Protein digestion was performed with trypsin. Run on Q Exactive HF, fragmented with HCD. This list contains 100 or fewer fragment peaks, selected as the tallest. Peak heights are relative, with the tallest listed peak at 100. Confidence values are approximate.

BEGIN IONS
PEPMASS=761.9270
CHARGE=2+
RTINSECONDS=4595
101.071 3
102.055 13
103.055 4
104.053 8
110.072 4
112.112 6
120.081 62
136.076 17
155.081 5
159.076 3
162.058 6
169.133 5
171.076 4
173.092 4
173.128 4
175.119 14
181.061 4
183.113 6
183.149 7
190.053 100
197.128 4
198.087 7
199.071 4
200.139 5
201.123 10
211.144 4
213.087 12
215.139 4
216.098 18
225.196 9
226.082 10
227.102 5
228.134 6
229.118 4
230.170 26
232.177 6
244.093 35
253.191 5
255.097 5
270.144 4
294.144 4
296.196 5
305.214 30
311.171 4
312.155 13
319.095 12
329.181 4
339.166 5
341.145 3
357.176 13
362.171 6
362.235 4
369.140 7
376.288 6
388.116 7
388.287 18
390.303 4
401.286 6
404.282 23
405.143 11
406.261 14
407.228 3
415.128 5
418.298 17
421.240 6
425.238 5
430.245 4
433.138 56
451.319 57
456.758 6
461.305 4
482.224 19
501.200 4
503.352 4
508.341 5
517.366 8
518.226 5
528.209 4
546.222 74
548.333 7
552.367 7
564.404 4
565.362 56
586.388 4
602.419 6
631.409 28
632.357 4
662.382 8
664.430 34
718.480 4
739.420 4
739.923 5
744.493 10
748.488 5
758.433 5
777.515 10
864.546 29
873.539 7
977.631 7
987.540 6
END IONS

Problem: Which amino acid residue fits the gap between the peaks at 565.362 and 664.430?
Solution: The interval measures 99.068 and matches valine (V), residue mass 99.068.

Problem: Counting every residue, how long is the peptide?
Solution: Length: 10 residues.

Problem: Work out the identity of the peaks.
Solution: 451.319 y1 +K[TMTpro]; 565.362 y2 +N; 664.430 y3 +V; 777.515 y4 +L; 864.546 y5 +S; 977.631 y6 +I; 190.053 b1 +[Acetyl]-M[Oxidation]; 319.095 b2 +E; 433.138 b3 +N; 546.222 b4 +L; 548.333 y2-NH3; 255.097 b2-CH4SO; 369.140 b3-CH4SO; 415.128 b3-H2O; 482.224 b4-CH4SO; 528.209 b4-H2O; 162.058 a1; 405.143 a3; 518.226 a4; 339.166 int ENL-H2O; 357.176 int ENL; 102.055 imm E; 104.053 imm M; 305.214 tag ion

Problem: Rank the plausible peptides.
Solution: [Acetyl]-M[Oxidation]ENLISLVNK[TMTpro] [0.99]

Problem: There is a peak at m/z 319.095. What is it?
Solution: You are looking at b2 at m/z 319.095, which corresponds to the first 2 residues (ME), charge 1+.

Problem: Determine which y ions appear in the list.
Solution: y1, y2, y3, y4, y5 and y6.

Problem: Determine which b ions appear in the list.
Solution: b1, b2, b3 and b4.